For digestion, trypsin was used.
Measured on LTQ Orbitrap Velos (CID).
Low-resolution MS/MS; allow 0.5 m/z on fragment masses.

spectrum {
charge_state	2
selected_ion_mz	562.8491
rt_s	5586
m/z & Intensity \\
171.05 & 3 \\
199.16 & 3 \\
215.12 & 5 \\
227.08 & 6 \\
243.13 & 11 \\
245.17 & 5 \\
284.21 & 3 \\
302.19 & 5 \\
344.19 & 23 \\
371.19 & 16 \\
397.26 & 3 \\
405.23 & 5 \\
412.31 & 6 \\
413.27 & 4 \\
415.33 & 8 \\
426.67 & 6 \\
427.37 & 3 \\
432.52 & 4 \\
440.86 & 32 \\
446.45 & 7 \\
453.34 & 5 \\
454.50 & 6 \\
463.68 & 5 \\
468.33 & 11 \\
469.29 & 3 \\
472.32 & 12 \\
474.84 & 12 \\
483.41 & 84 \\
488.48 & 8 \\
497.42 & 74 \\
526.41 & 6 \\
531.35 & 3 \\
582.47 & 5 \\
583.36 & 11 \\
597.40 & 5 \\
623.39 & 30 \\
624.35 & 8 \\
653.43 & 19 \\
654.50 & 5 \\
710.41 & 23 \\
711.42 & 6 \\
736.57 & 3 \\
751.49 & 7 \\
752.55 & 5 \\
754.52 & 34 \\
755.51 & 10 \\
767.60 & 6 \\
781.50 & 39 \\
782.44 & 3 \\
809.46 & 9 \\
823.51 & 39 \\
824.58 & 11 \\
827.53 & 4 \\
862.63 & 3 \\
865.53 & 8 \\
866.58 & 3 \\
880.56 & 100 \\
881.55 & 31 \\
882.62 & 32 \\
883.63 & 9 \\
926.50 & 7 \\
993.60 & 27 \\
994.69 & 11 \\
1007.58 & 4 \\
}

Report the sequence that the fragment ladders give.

At charge 2+, a precursor m/z of 562.8491 gives a neutral mass of 1123.684 Da.

y ladder, starting at 19.018 for water plus a proton, read from the C-terminus:
y2 245.17: +226.15 = maybe E + P, or L/I + L/I; order not shown
y3 302.19: +57.02 = G
y4 415.33: +113.14 = L/I
y 754.52: +339.19 = residues not identified by this step
y 882.62: +128.10 = K/Q
From the last y ion to the whole peptide (MH+): 242.07 = maybe E + L/I, or K/Q + N; order not shown

From a start of one proton (1.007), the b ions read from the N-terminal end:
b2 243.13: +242.12 = maybe E + L/I, or K/Q + N; order not shown
b3 371.19: +128.06 = K/Q
b4 468.33: +97.14 = P
b5 597.40: +129.07 = E
b6 710.41: +113.01 = L/I
b7 823.51: +113.10 = L/I
b8 880.56: +57.05 = G
b9 993.60: +113.04 = L/I
From the final b ion to the whole peptide (MH+ minus water): 113.08 = L/I

So far the sequence reads [gap 242.12](K/Q)PELLGLL, with masses in place of the unread parts. Any L could be I.

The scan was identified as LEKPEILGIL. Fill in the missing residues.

242.12: LE, 242.127 by calculation
Whole peptide: calculated 1123.685 Da, measured 1123.684.

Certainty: confident, 99%
Ion assignments: 215.12 (a2) | 243.13 (b2) | 245.17 (y2) | 284.21 (y3-H2O) | 302.19 (y3) | 371.19 (b3) | 397.26 (y4-H2O) | 415.33 (y4) | 440.86 (b8++) | 468.33 (b4) | 469.29 (b4 isotope) | 497.42 (b9++ or y9-H2O++) | 597.40 (b5) | 710.41 (b6) | 711.42 (b6 isotope) | 736.57 (y7-H2O) | 754.52 (y7) | 755.51 (y7 isotope) | 823.51 (b7) | 824.58 (b7 isotope) | 862.63 (b8-H2O) | 865.53 (y8-NH3) | 866.58 (y8-NH3 isotope) | 880.56 (b8) | 881.55 (b8 isotope) | 882.62 (y8) | 883.63 (y8 isotope) | 993.60 (b9) | 994.69 (b9 isotope)